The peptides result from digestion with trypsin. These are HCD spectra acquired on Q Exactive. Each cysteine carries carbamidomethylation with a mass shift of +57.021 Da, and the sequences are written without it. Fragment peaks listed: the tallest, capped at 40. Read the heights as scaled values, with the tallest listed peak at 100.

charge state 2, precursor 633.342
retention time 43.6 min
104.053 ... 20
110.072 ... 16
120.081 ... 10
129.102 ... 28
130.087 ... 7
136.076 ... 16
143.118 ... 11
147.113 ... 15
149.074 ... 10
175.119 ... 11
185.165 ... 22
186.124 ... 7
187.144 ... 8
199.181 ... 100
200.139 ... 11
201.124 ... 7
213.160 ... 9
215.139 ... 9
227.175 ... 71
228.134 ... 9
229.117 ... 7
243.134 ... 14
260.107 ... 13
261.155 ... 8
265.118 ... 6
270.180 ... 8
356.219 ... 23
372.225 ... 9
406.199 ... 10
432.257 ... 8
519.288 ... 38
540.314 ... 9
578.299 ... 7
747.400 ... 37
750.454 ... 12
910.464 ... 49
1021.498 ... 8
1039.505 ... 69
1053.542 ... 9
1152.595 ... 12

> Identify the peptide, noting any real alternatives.
ILEYLDSGTVR
Probability correct: 99%
Other candidates: none close

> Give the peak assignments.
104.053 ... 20 none
110.072 ... 16 none
120.081 ... 10 none
129.102 ... 28 none
130.087 ... 7 none
136.076 ... 16 immonium Y
143.118 ... 11 none
147.113 ... 15 none
149.074 ... 10 none
175.119 ... 11 y1+
185.165 ... 22 none
186.124 ... 7 none
187.144 ... 8 none
199.181 ... 100 a2+
200.139 ... 11 none
201.124 ... 7 int(TV)
213.160 ... 9 none
215.139 ... 9 int(LE-CO)
227.175 ... 71 b2+
228.134 ... 9 none
229.117 ... 7 int(LD)
243.134 ... 14 int(LE)
260.107 ... 13 none
261.155 ... 8 none
265.118 ... 6 none
270.180 ... 8 none
356.219 ... 23 b3+
372.225 ... 9 none
406.199 ... 10 int(LEY)
432.257 ... 8 y4+
519.288 ... 38 b4+
540.314 ... 9 none
578.299 ... 7 none
747.400 ... 37 b6+
750.454 ... 12 none
910.464 ... 49 y8+
1021.498 ... 8 y9-H2O+
1039.505 ... 69 y9+
1053.542 ... 9 none
1152.595 ... 12 y10+